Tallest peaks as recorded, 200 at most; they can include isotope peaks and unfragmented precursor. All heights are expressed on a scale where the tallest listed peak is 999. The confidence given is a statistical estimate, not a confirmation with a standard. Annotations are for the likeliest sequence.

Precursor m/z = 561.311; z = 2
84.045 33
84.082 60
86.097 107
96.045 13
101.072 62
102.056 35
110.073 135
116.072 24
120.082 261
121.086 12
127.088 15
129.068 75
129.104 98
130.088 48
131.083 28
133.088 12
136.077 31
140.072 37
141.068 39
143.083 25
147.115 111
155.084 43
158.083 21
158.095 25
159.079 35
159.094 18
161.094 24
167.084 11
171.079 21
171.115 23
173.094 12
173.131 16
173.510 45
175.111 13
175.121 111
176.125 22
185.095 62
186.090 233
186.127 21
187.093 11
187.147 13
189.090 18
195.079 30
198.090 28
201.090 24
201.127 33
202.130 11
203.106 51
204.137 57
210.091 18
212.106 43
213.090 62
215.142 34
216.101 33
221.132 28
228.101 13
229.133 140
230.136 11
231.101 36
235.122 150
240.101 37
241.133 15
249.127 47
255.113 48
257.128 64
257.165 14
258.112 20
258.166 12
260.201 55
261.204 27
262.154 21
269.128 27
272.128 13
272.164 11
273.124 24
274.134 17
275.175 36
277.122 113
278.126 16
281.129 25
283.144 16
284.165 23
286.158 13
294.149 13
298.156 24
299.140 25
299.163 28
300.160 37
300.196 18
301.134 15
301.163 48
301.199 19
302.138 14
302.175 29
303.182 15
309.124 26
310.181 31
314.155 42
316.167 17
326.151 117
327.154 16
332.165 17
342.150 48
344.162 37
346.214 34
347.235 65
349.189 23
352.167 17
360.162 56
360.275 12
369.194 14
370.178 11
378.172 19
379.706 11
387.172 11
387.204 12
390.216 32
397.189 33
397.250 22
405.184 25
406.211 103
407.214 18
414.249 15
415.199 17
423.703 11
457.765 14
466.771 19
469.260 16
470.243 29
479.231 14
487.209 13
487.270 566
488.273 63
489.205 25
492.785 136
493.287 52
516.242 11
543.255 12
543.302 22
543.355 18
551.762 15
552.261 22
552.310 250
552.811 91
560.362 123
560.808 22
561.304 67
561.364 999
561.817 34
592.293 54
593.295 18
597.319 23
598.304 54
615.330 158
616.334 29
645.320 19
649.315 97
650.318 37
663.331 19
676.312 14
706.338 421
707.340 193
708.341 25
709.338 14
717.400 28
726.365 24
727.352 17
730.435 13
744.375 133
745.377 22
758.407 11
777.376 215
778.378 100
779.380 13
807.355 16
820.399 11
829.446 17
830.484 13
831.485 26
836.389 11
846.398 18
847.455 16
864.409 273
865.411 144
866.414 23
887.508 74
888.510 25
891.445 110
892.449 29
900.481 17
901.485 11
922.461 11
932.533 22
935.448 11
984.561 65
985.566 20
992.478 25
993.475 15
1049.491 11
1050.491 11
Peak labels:
84.082 → Imm-K-17
86.097 → Imm-L/I
110.073 → Imm-H
129.104 → y1-18
130.088 → y1-17
147.115 → y1
186.127 → y2-18
204.137 → y2
235.122 → b2
257.165 → y3-18
274.134 → b3-18
275.175 → y3
332.165 → b7^2
346.214 → y4
379.706 → b8-18^2
492.785 → y11^2
493.287 → y11^2+i
552.310 → p-18^2
552.811 → p-18^2+i
645.320 → b7-18
663.331 → b7
717.400 → y8
758.407 → b8-18
829.446 → b9-18
830.484 → y9
847.455 → b9
887.508 → y10
888.510 → y10+i
900.481 → b10-18
901.485 → b10-18+i
984.561 → y11
985.566 → y11+i
Proposed peptides:
1. HPGLGNSIAAGK 0.99
Molecular formula: C48H80N16O15
Protein: m7GpppX diphosphatase (DCS1, Q06151)
Species: Saccharomyces cerevisiae
Another precursor seems to contribute: AGGASAGGWGSSR (2+, m/z 560.76): b2 129.068, y1 175.121, b3 186.090, b4 257.128, y2 262.154, b5 344.162, y3 349.189, y4 406.211, b6 415.199, y5 592.293, y6 649.315, y7 706.338, y8 777.376, y9 864.409, y10 935.448, y12 1049.491

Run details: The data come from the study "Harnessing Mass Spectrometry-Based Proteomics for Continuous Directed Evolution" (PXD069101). The sample analysed here came from Saccharomyces cerevisiae. Yeast OrthoRep populations carrying the Arabidopsis methionine synthases AtMS1 or AtMS2 were continuously evolved under rising selenomethionine in methionine-free medium. Label-free untargeted proteomics compared evolved with unevolved (starter) populations of each enzyme to assess target enzyme abundance and host methionine metabolic adaptation. The sample: method: nano C18 LC, Orbitrap Fusion DDA, label-free. Digested with trypsin. Ions fragmented via HCD.